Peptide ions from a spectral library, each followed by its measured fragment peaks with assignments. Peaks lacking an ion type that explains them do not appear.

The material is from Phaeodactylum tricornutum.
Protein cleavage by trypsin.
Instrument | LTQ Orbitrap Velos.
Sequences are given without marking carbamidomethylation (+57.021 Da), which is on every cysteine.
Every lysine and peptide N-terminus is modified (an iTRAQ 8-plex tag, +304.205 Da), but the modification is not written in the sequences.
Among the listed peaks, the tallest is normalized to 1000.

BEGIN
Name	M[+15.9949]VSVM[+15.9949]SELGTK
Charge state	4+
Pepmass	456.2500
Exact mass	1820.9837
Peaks
102.0550 [96] = imm(E)
226.1620 [39] = y1 2+
276.6850 [75] = y2 2+
296.1910 [72] = y3-H2O 2+
305.2110 [237] = tag ion
352.7330 [73] = y4-H2O 2+
364.1170 [58] = M[+15.9949]SE internal
451.3150 [1000] = y1
452.2450 [432] = b1
534.2840 [113] = y7-H2O 2+
551.3120 [152] = b2
552.3640 [110] = y2
583.8260 [51] = y8-H2O 2+
591.3740 [271] = y3-H2O
609.3830 [227] = y3
620.3350 [62] = b3-H2O
638.3470 [105] = b3
676.8690 [58] = y10-H2O 2+
704.4610 [158] = y4-H2O
722.4670 [85] = y4
737.4190 [104] = b4
920.5310 [103] = y6-H2O
1100.5270 [46] = b7
END
ID confidence: 99%

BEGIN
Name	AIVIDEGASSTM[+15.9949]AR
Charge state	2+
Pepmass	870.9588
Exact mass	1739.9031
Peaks
112.0870 [29] = imm(R-NH3)
158.0920 [46] = y1-NH3
175.1190 [232] = y1
229.1310 [30] = y2-NH3
246.1560 [77] = y2
302.0980 [24] = DEG internal
305.2090 [114] = tag ion
329.1920 [34] = y3-CH4SO
348.2520 [103] = a1
376.2470 [1000] = b1
430.2400 [24] = y4-CH4SO
461.3360 [143] = a2
489.3300 [406] = b2
517.2700 [46] = y5-CH4SO
560.4040 [39] = a3
588.3990 [225] = b3
604.3030 [39] = y6-CH4SO
701.4840 [59] = b4
732.3640 [179] = y8-CH4SO
796.3650 [32] = y8
816.5090 [86] = b5
838.9580 [79] = prec-CH4SO 2+
861.4050 [369] = y9-CH4SO
925.4020 [37] = y9
945.5530 [30] = b6
976.4340 [167] = y10-CH4SO
1002.5680 [23] = b7
1073.6210 [26] = b8
1089.5190 [249] = y11-CH4SO
1153.5090 [26] = y11
1188.5840 [280] = y12-CH4SO
1301.6680 [241] = y13-CH4SO
END
ID confidence: 99%

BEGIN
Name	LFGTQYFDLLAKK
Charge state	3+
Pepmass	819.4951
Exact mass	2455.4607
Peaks
101.0710 [84] = imm(Q)
136.0760 [326] = imm(Y)
305.2100 [430] = tag ion
390.2970 [130] = a1
418.2940 [1000] = b1
442.3130 [60] = y2 2+
451.3160 [683] = y1
477.8300 [113] = y3 2+
534.3660 [81] = y4 2+
537.3650 [67] = a2
565.3630 [393] = b2
590.9130 [391] = y5 2+
622.3870 [147] = b3
648.4250 [58] = y6 2+
705.4130 [81] = b4-H2O
721.9580 [51] = y7 2+
723.4340 [108] = b4
803.4970 [76] = y8 2+
813.5010 [84] = prec-H2O 3+
851.4910 [473] = b5
883.6170 [207] = y2
918.0430 [65] = y10 2+
946.5600 [190] = y11 2+
954.6510 [358] = y3
1003.5820 [153] = b12 2+
1014.5560 [252] = b6
1020.0900 [365] = y12 2+
1067.7510 [149] = y4
1161.6080 [63] = b7
1180.8280 [85] = y5
1276.6470 [568] = b8
1295.8430 [117] = y6
1389.7321 [211] = b9
1442.8940 [64] = y7
1573.8600 [68] = b11
1574.8630 [114] = b11 iso1
END
ID confidence: 99%

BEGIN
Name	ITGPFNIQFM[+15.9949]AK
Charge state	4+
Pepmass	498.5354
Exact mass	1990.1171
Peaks
101.0710 [105] = imm(Q)
127.0870 [40] = GP-CO internal
155.0810 [44] = GP internal
200.1400 [71] = NI-CO internal
217.1330 [147] = PF-CO internal
228.1340 [77] = NI internal
242.1490 [86] = IQ internal
245.1280 [50] = PF internal
261.6800 [46] = y2 2+
262.1190 [72] = FN internal
295.1100 [64] = FM[+15.9949] internal
303.1980 [89] = y3-CH4SO 2+
305.2090 [493] = tag ion
335.1980 [152] = y3 2+
356.1930 [52] = NIQ internal
359.1710 [211] = PFN internal
375.2010 [49] = FNI internal
390.2980 [119] = a1
408.7330 [155] = y4 2+
416.1930 [97] = GPFN internal
418.2930 [1000] = b1
451.3140 [872] = y1
472.2570 [81] = PFNI internal
501.3310 [105] = b2-H2O
519.3420 [208] = b2
522.3520 [875] = y2
548.3690 [93] = a3
558.3530 [116] = b3-H2O
576.3620 [700] = b3
600.3140 [106] = PFNIQ internal
605.3900 [113] = y3-CH4SO
669.3880 [306] = y3
708.3850 [102] = y9 2+
747.3820 [48] = PFNIQF internal
752.4530 [120] = y4-CH4SO
816.4510 [294] = y4
820.4860 [88] = b5
934.5270 [231] = b6
944.5100 [141] = y5
1175.6830 [39] = b8
END
ID confidence: 99%

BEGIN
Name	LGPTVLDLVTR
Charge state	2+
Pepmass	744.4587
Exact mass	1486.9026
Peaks
112.0870 [90] = imm(R-NH3)
158.0920 [105] = y1-NH3
175.1190 [595] = y1
238.1180 [86] = GPT-H2O internal
256.1290 [72] = GPT internal
259.1400 [210] = y2-NH3
276.1660 [110] = y2
280.1650 [64] = PTV-H2O internal
298.1760 [62] = PTV internal
328.1860 [59] = VLD internal
342.2010 [77] = LDL internal
355.1980 [63] = GPTV internal
358.2060 [45] = y3-NH3
375.2350 [104] = y3
390.2990 [132] = a1
418.2940 [571] = b1
475.3150 [247] = b2
488.3190 [1000] = y4
526.2870 [89] = PTVLD internal
586.3240 [39] = y5-NH3
603.3450 [124] = y5
639.3670 [41] = PTVLDL internal
673.4170 [63] = b4
716.4310 [137] = y6
772.4840 [90] = b5
815.5010 [91] = y7
916.5440 [63] = y8
1000.5970 [176] = b7
1013.5990 [270] = y9
1052.6130 [36] = y10-H2O
1070.6210 [712] = y10
END
ID confidence: 99%